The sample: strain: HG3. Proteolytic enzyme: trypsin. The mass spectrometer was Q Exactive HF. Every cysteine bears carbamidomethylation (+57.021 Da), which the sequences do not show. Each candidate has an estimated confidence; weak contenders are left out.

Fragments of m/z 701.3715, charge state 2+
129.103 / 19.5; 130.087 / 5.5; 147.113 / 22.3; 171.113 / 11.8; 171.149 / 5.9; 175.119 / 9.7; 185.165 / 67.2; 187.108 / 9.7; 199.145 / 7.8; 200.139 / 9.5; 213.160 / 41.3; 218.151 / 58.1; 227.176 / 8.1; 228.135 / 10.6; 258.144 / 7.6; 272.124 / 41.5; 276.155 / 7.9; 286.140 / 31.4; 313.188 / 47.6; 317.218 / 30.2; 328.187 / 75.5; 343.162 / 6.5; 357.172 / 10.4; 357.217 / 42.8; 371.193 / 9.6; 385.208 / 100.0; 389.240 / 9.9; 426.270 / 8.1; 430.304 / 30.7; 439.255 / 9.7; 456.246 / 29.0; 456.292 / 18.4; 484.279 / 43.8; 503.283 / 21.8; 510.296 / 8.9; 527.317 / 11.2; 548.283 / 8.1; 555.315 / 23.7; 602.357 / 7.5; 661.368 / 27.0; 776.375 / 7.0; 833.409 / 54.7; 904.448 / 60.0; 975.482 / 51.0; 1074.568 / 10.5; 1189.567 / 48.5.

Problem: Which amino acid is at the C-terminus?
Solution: R, that is, arginine.

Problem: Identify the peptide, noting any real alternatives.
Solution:
1) VIDVAAGDLGSSAAR 0.99

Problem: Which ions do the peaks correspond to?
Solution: {"y1+": 175.119, "y6+": 548.283, "y7+": 661.368, "y8+": 776.375, "y9+": 833.409, "y10+": 904.448, "y11+": 975.482, "y12+": 1074.568, "y13+": 1189.567, "b2+": 213.160, "b3+": 328.187, "a2+": 185.165, "LGS internal": 258.144, "DVA internal": 286.140, "GDLG internal": 343.162}

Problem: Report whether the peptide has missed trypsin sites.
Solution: No, none.

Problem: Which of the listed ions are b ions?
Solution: b2 and b3.

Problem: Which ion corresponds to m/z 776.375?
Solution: m/z 776.375 is assigned as y8+, that is, the last 8 residues (DLGSSAAR), charge 1+.

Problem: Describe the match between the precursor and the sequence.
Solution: Using the theoretical m/z of 701.3703, one obtains an error of +1.8 ppm.